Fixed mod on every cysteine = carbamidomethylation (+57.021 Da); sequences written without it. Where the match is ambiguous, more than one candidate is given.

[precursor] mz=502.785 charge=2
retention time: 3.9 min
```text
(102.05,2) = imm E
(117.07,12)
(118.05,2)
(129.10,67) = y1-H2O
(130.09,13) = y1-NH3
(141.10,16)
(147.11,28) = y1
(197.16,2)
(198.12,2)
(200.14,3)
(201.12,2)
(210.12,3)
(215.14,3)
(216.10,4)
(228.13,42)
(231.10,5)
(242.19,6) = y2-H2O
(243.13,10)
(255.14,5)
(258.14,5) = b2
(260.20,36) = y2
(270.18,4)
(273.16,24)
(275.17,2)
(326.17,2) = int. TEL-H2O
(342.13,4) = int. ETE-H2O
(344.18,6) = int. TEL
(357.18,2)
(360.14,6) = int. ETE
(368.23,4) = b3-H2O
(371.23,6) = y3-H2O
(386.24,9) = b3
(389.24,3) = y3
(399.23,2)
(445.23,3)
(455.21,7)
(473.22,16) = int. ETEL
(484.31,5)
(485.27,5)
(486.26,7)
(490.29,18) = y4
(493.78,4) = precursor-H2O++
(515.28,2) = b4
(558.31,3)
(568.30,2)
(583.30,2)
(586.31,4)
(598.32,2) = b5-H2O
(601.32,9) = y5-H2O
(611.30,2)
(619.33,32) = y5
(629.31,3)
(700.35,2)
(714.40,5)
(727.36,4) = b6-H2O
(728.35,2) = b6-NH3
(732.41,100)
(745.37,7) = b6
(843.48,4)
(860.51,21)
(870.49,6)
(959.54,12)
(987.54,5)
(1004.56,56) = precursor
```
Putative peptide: KEKETELK - likely
Precursor neutral mass: 1003.555 Da

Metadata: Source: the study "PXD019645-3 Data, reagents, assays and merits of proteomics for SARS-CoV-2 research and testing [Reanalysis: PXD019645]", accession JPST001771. Sample details: material: cells. Protease used: trypsin. These spectra were measured on Orbitrap Fusion Lumos.